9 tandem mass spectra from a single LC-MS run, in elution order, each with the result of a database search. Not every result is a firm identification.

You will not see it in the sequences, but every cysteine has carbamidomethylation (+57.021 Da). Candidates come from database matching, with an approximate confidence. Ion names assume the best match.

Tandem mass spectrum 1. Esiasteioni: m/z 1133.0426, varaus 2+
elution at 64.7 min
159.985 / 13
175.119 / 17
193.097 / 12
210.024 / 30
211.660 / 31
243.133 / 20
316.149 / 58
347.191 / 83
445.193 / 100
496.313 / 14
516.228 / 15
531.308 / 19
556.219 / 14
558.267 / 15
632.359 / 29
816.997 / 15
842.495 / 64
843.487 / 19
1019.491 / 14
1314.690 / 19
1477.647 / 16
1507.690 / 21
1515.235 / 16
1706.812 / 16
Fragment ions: 347.191: y3, 531.308: y5, 632.359: y6, 842.495: y8, 1507.690: y13, 1706.812: y15, 316.149: b3, 445.193: b4, 558.267: b5, 243.133: int IE, 496.313: int PITAI
Rank 1: SDIEIAQECTM[+15.9949]QPITAIAEK with an M+1 precursor (90%)
Molecular formula: C94H158N24O36S2
Theoretical neutral mass: 2263.0712 Da
Matched intensity: 66%
Precursor neutral mass: 2264.071 Da (M+1 peak)
Order not fixed by the main ion series: S1-I3, A6-Q7, E8-Q12, P13-I14, A16-I17, A18-K20

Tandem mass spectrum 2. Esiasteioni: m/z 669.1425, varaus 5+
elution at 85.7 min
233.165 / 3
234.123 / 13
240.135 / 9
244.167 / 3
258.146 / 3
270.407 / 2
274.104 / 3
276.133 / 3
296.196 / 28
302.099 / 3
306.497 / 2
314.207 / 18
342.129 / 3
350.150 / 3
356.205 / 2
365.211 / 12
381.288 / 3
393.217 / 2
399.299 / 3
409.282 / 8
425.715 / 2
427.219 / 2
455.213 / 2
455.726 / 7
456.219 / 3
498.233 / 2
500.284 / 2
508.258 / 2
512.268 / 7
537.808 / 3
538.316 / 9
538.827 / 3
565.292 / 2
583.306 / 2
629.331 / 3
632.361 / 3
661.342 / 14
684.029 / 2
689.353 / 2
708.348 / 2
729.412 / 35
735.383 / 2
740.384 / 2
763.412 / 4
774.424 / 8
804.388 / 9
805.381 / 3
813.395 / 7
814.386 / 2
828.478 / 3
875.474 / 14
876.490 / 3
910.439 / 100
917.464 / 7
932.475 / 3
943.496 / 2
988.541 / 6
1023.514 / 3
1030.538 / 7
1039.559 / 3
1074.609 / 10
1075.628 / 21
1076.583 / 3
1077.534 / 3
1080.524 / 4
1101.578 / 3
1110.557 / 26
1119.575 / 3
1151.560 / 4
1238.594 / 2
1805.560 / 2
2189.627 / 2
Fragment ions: 632.361: y5, 729.412: y6, 365.211: y6++, 828.478: y7, 943.496: y8, 1030.538: y9, 1101.578: y10, 629.331: y12++, 684.029: y19+++, 258.146: b2, 356.205: y6-H2O++, 240.135: b2-H2O, 500.284: b4-H2O
Rank 1: EKFIEQGEDLTWAAEHVVGVASDVPEDIKK with an M+2 precursor (90%)
Molecular formula: C149H231N37O50
Theoretical neutral mass: 3338.6671 Da
Matched intensity: 17%
Precursor neutral mass: 3340.676 Da (M+2 peak)
Order not fixed by the main ion series: E1-K2, F3-T11, W12-V18, G19-V20, E26-K30

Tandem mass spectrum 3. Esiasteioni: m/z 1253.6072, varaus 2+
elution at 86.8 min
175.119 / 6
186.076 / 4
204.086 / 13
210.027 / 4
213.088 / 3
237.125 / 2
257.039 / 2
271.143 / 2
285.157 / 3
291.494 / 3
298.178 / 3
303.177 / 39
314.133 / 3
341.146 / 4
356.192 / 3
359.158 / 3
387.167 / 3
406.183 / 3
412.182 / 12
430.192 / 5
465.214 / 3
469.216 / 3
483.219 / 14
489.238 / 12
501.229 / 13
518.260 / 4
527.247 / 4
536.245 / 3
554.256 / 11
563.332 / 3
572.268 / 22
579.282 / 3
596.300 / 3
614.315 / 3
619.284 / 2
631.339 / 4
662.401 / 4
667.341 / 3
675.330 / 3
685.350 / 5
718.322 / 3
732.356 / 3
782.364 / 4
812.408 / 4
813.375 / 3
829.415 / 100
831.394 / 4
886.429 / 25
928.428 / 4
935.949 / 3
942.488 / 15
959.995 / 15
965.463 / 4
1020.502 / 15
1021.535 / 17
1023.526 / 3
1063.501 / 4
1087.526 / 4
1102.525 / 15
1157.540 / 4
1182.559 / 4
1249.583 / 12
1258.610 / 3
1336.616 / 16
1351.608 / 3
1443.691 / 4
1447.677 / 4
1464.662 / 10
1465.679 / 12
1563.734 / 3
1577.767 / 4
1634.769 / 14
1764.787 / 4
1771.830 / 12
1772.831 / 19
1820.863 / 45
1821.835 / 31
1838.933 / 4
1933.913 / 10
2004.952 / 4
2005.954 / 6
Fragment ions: 175.119: y1, 303.177: y2, 489.238: y4, 675.330: y6, 732.356: y7, 829.415: y8, 942.488: y9, 1102.525: y10, 1249.583: y11, 1336.616: y12, 1464.662: y13, 1577.767: y14, 1634.769: y15, 1820.863: y17, 1933.913: y18, 2004.952: y19, 359.158: b4, 430.192: b5, 501.229: b6, 572.268: b7, 685.350: b8, 928.428: b11, 1563.734: b16, 1447.677: y13-NH3, 341.146: b4-H2O, 412.182: b5-H2O, 483.219: b6-H2O, 554.256: b7-H2O, 667.341: b8-H2O, 1023.526: b12-H2O, 527.247: int PGSVAD, 2005.954: y19 isotope
Rank 1: ASEAAAAIGEGLQSFCIPGSVADQR with an M+1 precursor (99%)
Molecular formula: C105H169N31O38S
Theoretical neutral mass: 2504.1966 Da
Matched intensity: 60%
Precursor neutral mass: 2505.200 Da (M+1 peak)
Order not fixed by the main ion series: A1-A4, G9-E10, S20-V21, A22-D23

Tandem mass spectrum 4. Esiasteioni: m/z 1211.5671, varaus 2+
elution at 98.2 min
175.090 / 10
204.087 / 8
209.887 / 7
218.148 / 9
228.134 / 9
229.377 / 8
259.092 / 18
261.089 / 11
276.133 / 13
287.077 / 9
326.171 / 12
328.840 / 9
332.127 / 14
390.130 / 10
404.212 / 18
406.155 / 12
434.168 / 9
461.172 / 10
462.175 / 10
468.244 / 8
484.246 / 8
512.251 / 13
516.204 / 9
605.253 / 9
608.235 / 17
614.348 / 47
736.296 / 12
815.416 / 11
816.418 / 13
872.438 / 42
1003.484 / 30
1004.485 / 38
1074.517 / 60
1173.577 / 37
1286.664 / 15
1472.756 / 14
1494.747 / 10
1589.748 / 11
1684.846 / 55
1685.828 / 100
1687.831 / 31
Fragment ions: 218.148: y2, 404.212: y4, 614.348: y6, 815.416: y9, 872.438: y10, 1003.484: y11, 1074.517: y12, 1173.577: y13, 1286.664: y14, 1472.756: y15, 1684.846: y17, 332.127: b3, 461.172: b4, 608.235: b5, 736.296: b6, 175.090: a2, 259.092: int EE, 261.089: int ME, 276.133: int FQ, 326.171: int PID, 390.130: int MEE, 468.244: int PIDAA, 512.251: int PDWI, 816.418: y9 isotope, 1004.485: y11 isotope
Rank 1: AMEEFQPDWIVAMGGGSPIDAAK with an M+2 precursor (99%)
Molecular formula: C107H162N26O34S2
Theoretical neutral mass: 2419.1188 Da
Matched intensity: 67%
Precursor neutral mass: 2421.120 Da (M+2 peak)
Order not fixed by the main ion series: A1-E3, P7-D8, G15-S17, P18-I19, D20-A21, A22-K23

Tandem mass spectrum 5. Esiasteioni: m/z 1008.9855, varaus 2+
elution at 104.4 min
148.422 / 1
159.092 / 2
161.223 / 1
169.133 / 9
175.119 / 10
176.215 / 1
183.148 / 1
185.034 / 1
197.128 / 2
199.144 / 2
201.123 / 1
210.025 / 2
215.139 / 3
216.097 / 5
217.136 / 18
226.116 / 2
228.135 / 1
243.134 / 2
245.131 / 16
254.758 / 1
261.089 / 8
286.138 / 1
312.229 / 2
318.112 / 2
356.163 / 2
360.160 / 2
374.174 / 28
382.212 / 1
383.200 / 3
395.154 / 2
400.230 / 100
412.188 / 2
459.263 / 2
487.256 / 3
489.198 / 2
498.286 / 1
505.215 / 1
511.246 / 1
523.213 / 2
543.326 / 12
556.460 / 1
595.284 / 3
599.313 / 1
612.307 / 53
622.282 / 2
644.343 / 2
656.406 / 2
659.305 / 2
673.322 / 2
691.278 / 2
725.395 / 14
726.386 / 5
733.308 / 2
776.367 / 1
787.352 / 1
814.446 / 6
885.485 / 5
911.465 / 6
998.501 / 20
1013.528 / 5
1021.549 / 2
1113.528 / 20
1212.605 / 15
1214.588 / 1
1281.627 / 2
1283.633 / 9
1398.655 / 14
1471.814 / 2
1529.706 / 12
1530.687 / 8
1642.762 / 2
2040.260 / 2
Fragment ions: 175.119: y1, 400.230: y3, 612.307: y5, 725.395: y6, 911.465: y7, 998.501: y8, 1113.528: y9, 1212.605: y10, 1283.633: y11, 1398.655: y12, 1529.706: y13, 1642.762: y14, 245.131: b2, 374.174: b3, 487.256: b4, 383.200: y3-NH3, 595.284: y5-NH3, 356.163: b3-H2O, 217.136: a2, 459.263: a4, 215.139: int EL-CO, 226.116: int PQ, 243.134: int EL, 261.089: int ME, 286.138: int DAV, 318.112: int MDA, 360.160: int LMD, 489.198: int ELMD, 505.215: int MELM, 159.092: immonium W
Rank 1: IMELMDAVDSWIPDPQR with an M+1 precursor (99%)
Molecular formula: C88H138N22O28S2
Theoretical neutral mass: 2014.9492 Da
Matched intensity: 77%
Precursor neutral mass: 2015.956 Da (M+1 peak)
Order not fixed by the main ion series: I1-M2, P13-D14, P15-Q16

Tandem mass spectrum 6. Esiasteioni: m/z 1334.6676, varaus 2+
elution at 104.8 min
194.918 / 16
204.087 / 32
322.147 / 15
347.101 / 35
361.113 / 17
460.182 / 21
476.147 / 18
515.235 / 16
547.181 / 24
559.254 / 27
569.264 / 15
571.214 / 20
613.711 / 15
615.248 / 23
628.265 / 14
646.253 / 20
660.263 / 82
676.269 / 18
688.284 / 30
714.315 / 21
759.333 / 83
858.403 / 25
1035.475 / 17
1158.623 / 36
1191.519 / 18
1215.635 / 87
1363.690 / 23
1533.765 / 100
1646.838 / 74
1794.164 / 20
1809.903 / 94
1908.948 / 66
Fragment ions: 1158.623: y10, 1215.635: y11, 1533.765: y14, 1646.838: y15, 1809.903: y16, 361.113: b3, 476.147: b4, 547.181: b5, 660.263: b6, 759.333: b7, 858.403: b8, 347.101: int CDA, 460.182: int CDAL
Rank 1: AECDALVVYLGNFGPETEETLLVK with an M+1 precursor (90%)
Molecular formula: C119H187N27O40S
Theoretical neutral mass: 2666.3149 Da
Matched intensity: 62%
Precursor neutral mass: 2667.321 Da (M+1 peak)
Order not fixed by the main ion series: A1-C3, G11-F13, P15-K24

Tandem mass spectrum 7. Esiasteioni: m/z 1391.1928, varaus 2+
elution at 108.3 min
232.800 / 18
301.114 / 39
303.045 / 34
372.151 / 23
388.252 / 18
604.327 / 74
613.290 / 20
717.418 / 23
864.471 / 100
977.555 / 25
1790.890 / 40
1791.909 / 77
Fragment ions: 388.252: y3, 604.327: y5, 717.418: y6, 864.471: y7, 977.555: y8, 301.114: b3, 372.151: b4
Rank 1: DNAAATTAFQNGDIDVAQIFITDLQK with an M+1 precursor (45%) or DNAAATTAFQN[+0.9840]GDIDVAQIFITDLQK (40%) or other (15%)
The 1 Da shift has two readings: isotope or deamidation.
Precursor neutral mass: 2780.371 Da (M+1 peak)

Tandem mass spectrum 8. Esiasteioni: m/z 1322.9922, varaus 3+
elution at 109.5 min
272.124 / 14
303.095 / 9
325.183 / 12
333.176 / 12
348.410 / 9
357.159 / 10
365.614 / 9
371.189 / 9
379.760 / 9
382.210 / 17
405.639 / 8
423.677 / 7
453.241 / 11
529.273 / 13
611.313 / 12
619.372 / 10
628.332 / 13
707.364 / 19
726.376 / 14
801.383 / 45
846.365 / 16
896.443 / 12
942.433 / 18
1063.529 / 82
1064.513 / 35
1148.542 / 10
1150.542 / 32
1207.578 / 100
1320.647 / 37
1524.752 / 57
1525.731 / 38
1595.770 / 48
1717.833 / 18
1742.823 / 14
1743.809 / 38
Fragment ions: 333.176: y3, 707.364: y6, 1063.529: y9, 1150.542: y10, 1207.578: y11, 1320.647: y12, 1524.752: y14, 1595.770: y15, 272.124: b3, 371.189: b4, 726.376: b7, 1742.823: b16, 357.159: int PQM, 453.241: int PQNL, 529.273: int PGNLF
Rank 1: DGVVQQVDTPQNLYNAPGNLFVAGFIGSPQMNFLDAK with an M+2 precursor (70%) or DGVVQQVDTPQNLYNAPGN[+0.9840]LFVAGFIGSPQMNFLDAK with an M+1 precursor (10%) or DGVVQQVDTPQNLYN[+0.9840]APGNLFVAGFIGSPQMNFLDAK with an M+1 precursor (5%) or other (15%)
The 1 Da shift has two readings: isotope or deamidation.
Precursor neutral mass: 3965.955 Da (M+2 peak)

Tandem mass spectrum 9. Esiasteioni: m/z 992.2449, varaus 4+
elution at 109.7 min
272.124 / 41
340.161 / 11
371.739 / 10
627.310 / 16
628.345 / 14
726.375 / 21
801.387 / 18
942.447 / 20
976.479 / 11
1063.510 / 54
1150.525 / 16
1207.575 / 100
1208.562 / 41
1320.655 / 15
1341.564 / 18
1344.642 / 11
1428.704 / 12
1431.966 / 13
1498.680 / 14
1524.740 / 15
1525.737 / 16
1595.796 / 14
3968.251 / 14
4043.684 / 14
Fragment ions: 1063.510: y9, 1207.575: y11, 1320.655: y12, 1524.740: y14, 1595.796: y15, 272.124: b3, 627.310: b6, 726.375: b7, 942.447: b9, 1150.525: b11-NH3, 340.161: int PQN, 628.345: int PGNLFV, 1525.737: y14 isotope
Rank 1: DGVVQQVDTPQNLYNAPGNLFVAGFIGSPQMNFLDAK with an M+1 precursor (65%) or DGVVQQVDTPQNLYN[+0.9840]APGNLFVAGFIGSPQMNFLDAK (10%) or DGVVQQVDTPQNLYNAPGN[+0.9840]LFVAGFIGSPQMNFLDAK (5%) or DGVVQQVDTPQN[+0.9840]LYNAPGNLFVAGFIGSPQMNFLDAK (5%) or other (15%)
The 1 Da shift has two readings: isotope or deamidation.
Precursor neutral mass: 3964.950 Da (M+1 peak)

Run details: Proteolysis: trypsin. Which instrument? Q Exactive HF.